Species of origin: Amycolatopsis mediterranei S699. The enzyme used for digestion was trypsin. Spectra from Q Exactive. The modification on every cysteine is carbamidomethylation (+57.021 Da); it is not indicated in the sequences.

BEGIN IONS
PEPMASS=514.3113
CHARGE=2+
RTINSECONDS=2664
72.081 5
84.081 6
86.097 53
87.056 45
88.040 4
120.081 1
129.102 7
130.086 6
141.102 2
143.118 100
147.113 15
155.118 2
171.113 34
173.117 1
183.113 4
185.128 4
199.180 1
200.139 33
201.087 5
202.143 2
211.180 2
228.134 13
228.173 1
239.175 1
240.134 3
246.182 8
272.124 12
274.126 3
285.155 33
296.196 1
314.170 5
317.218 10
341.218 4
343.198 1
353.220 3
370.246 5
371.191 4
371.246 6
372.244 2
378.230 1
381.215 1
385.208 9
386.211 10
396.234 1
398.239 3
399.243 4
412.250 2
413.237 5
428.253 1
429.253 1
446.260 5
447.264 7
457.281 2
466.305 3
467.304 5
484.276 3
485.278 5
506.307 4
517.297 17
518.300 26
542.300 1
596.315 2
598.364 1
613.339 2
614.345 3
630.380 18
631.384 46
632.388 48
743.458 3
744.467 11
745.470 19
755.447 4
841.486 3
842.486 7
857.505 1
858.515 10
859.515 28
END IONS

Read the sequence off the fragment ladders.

The precursor appears at m/z 514.3113 with charge 2+; its neutral mass is 1026.608 Da.

The y ladder begins at 19.018 (water plus a proton) and is read from the C-terminus:
y1 147.113: +128.095 = K
y2 246.182: +99.069 = V
y3 317.218: +71.036 = A
y4 446.260: +129.042 = E
y5 517.297: +71.037 = A
y6 630.380: +113.083 = L/I
y7 743.458: +113.078 = L/I
y8 857.505: +114.047 = N
Subtract the last y ion from the whole peptide (MH+): 170.11 = maybe A + V, or G + L/I; order not shown

b ladder, read from the N-terminal end, beginning with a proton (1.007):
b2 171.113: +170.106 = maybe A + V, or G + L/I; order not shown
b3 285.155: +114.042 = N
b4 398.239: +113.084 = L/I

Together the steps give <170.106>NLLAEAVK, with each open stretch written as its mass. I and L are not distinguished.

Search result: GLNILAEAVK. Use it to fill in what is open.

170.106 Da is GL, whose residues add up to 170.106.
Whole peptide: calculated 1026.607 Da, measured 1026.608.

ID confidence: 99%
Annotated peaks: imm(V) (72.081) | imm(K-NH3) (84.081) | imm(L/I) (86.097) | imm(N) (87.056) | y1-H2O (129.102) | y1-NH3 (130.086) | a2 (143.118) | y1 (147.113) | b2 (171.113) | int(LA) (185.128) | int(LN-CO) (200.139) | int(AE) (201.087) | int(LN) (228.134) | y2 (246.182) | int(AEA) (272.124) | b3 (285.155) | int(LAE) (314.170) | y3 (317.218) | int(LNI) (341.218) | a4 (370.246) | int(AEAV) (371.191) | b4-NH3 (381.215) | int(LAEA) (385.208) | b4 (398.239) | y4-H2O (428.253) | y8^2+ (429.253) | y4 (446.260) | y5 (517.297) | y6 (630.380) | y7 (743.458) | y8 (857.505)